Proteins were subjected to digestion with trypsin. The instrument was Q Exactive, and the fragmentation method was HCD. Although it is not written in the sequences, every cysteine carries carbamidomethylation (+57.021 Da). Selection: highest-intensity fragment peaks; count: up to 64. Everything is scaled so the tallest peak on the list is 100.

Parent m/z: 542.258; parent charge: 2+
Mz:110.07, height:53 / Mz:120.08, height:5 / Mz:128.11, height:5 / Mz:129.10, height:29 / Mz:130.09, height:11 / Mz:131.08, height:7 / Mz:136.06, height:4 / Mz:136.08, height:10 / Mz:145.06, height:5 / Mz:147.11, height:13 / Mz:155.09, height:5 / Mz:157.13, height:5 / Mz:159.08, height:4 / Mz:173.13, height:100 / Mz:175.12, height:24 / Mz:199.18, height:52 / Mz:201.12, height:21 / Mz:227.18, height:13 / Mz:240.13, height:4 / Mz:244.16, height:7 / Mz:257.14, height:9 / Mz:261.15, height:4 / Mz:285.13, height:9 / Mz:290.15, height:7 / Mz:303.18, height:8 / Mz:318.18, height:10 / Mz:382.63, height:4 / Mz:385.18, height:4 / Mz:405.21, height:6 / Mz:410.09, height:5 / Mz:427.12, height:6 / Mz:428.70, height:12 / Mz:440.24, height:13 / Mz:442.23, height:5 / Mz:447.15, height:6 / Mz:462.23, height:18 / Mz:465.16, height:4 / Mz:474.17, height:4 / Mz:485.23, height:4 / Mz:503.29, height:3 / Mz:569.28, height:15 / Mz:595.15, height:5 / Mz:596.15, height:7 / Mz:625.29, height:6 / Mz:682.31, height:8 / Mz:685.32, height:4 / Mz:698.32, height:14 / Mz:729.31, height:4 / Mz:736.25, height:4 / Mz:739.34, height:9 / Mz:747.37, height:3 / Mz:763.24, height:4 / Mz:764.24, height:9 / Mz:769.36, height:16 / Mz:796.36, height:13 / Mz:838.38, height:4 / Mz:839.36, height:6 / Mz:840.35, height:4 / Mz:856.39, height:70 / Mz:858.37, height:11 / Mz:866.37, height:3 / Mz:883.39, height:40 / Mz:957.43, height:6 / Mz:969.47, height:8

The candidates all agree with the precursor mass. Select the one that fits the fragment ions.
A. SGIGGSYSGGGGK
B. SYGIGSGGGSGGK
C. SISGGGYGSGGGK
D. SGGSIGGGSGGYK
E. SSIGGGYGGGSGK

Choice C, SISGGGYGSGGGK. Matches (b and y ions) = 8 for A, 4 for B, 11 for C, 4 for D and 7 for E.

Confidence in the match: secure
Peak labels: 129.10 -> y1-H2O | 130.09 -> y1-NH3 | 136.08 -> immonium Y | 147.11 -> y1 | 173.13 -> a2 | 201.12 -> b2 | 261.15 -> y3 | 318.18 -> y4 | 405.21 -> y5 | 462.23 -> y6 | 625.29 -> y7 | 682.31 -> y8 | 739.34 -> y9 | 796.36 -> y10 | 866.37 -> y11-NH3 | 883.39 -> y11